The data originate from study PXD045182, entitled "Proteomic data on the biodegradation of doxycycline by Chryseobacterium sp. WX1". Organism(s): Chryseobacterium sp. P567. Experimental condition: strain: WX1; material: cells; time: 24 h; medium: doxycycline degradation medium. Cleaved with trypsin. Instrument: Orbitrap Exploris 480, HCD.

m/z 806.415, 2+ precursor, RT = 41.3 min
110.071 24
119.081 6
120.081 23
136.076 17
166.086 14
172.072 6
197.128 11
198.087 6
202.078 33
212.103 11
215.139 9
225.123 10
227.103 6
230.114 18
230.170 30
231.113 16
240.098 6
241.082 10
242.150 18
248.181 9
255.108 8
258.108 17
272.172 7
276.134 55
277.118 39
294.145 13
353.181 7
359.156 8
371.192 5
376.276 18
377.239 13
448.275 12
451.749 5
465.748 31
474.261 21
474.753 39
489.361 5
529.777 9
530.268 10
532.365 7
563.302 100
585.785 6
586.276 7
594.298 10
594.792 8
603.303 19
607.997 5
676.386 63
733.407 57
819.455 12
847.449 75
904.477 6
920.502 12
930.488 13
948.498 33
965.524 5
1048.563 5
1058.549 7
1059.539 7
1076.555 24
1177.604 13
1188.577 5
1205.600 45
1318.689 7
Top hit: (tmt)-FADIGNTQELQF - 99%
PTMs: a TMT 6/10/11-plex tag on the N-terminus
Monoisotopic mass: 1610.8143 Da
Share of listed intensity explained: 67%
Cleavages seen: 11 of 11
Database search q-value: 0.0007
Peptide ends: one end was not made by the enzyme
Order taken from the database: none
Interpreted peaks: y1 166.09 | y2 294.15 | b1 377.24 | b2 448.28 | b3 563.30 | b4 676.39 | b5 733.41 | b6 847.45 | b7 948.50 | b8 1076.56 | b9 1205.60 | b10 1318.69 | y2-H2O 276.13 | y2-NH3 277.12 | b7-H2O 930.49 | b8-H2O 1058.55 | b8-NH3 1059.54 | b9-NH3 1188.58 | a6 819.46 | a7 920.50 | a8 1048.56 | a9 1177.60 | internal-GN 172.07 | internal-TQ-H2O 212.10 | internal-TQ 230.11 | internal-QE-H2O 240.10 | internal-LQ 242.15 | internal-QE 258.11 | internal-QEL-H2O 353.18 | internal-TQE 359.16 | internal-QEL 371.19 | F immonium 120.08 | intact tag 230.17